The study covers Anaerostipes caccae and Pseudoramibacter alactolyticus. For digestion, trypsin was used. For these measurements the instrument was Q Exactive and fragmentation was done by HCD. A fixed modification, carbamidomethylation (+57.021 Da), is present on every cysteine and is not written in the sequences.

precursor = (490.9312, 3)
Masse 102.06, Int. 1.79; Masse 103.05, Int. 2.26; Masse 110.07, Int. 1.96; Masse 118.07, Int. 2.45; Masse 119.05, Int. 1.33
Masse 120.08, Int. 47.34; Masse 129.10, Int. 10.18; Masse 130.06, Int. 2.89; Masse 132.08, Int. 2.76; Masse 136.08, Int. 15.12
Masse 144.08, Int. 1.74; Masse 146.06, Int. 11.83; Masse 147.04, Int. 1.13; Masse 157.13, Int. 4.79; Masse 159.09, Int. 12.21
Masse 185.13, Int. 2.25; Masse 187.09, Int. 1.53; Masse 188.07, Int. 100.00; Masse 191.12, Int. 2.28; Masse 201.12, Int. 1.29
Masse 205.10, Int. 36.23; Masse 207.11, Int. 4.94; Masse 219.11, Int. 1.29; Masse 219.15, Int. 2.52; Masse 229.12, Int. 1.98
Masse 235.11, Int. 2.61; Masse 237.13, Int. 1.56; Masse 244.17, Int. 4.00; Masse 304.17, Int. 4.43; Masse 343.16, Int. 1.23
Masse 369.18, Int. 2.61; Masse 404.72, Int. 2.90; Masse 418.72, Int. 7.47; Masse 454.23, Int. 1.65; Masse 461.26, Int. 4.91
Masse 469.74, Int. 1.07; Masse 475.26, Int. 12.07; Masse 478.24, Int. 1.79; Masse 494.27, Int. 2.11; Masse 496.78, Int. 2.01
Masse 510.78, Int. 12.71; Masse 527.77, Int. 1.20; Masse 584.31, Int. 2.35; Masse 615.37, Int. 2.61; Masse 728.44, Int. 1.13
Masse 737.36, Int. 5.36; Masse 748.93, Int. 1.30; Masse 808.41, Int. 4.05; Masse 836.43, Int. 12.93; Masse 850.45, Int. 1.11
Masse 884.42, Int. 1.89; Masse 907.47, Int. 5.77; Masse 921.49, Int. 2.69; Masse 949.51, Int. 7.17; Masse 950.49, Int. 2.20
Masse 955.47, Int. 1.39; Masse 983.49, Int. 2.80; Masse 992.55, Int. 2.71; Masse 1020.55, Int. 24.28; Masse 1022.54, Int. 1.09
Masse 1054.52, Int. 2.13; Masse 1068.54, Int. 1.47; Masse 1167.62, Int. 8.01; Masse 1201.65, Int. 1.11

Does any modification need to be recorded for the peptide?
No, nothing to report.

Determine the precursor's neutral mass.
Evaluating 3 × (m/z − 1.00728) gives 1469.772 Da.

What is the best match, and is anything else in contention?
KEHVGGEVLAFVW
Probability correct: 0.99

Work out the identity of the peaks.
205.10,y1
304.17,y2
494.27,b4
737.36,b7
369.18,b7^2+
836.43,b8
418.72,b8^2+
949.51,b9
475.26,b9^2+
1020.55,b10
510.78,b10^2+
1167.62,b11
584.31,b11^2+
187.09,y1-H2O
992.55,a10
157.13,internal LA-CO
185.13,internal LA
191.12,internal AF-CO
201.12,internal EV-CO
219.11,internal AF
229.12,internal EV
237.13,internal HV
343.16,internal VGGE
102.06,immonium E
110.07,immonium H
120.08,immonium F
159.09,immonium W